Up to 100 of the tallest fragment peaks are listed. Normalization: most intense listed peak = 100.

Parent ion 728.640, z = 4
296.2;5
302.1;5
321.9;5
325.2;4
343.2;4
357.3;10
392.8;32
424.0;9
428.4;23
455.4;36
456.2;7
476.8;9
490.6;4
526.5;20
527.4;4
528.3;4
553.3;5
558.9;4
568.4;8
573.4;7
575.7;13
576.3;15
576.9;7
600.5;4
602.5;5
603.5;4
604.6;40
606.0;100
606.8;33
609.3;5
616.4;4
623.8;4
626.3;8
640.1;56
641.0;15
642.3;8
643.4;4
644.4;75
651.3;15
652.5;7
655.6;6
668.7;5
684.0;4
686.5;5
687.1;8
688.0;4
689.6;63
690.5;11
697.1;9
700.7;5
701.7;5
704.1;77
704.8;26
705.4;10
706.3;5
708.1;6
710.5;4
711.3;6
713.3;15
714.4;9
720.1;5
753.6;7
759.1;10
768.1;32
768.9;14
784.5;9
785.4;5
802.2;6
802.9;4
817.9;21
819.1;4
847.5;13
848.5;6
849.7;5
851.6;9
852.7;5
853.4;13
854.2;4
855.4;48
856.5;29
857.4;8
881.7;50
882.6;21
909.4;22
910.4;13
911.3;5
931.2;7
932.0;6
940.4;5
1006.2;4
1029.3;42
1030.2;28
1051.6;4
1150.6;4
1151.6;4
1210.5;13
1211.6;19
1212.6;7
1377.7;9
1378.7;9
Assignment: [TMT6plex]-AVQGGAAAPVVGAVQPVPGM[Oxidation]PPM[Oxidation]PQAPR
Certainty: confident, 99%
Close rivals: n/a
Modified residues: a TMT 6/10/11-plex tag on the N-terminus, oxidation on M20 and oxidation on M23
Formula: C125[13C]4H212N35[15N]O36S2
Protein's organism: Mus musculus
Neutral mass: 2910.531 Da
Order not shown by the fragments: A1-Q3, A13-V14, P16-V17, P18-M20, P21-M23, P24-Q25, A26-R28
Annotation: 343.2 [y3], 357.3 [b6 2+], 392.8 [b7 2+], 428.4 [b8 2+], 455.4 [y8 2+], 476.8 [b9 2+], 528.3 [b3], 568.4 [y5], 604.6 [b12 2+], 606.0 [y11 2+], 642.3 [b5], 643.4 [b5 iso1], 689.6 [b14 2+], 704.1 [y13 2+], 713.3 [b6], 714.4 [b6 iso1], 768.1 [y14 2+], 784.5 [b7], 785.4 [b7 iso1], 851.6 [b17 2+], 853.4 [y16 2+], 855.4 [b8], 856.5 [b8 iso1], 881.7 [y17 2+], 909.4 [y8], 910.4 [y8 iso1], 1029.3 [y20 2+], 1051.6 [b10], 1150.6 [b11], 1210.5 [y11], 1377.7 [b14], 1378.7 [b14 iso1]

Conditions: Sample origin: Mus musculus. Cleaved with trypsin. MS2 spectra: CID, acquired on Orbitrap Fusion Lumos. Fragments were measured at unit resolution, so match them within 0.5 m/z.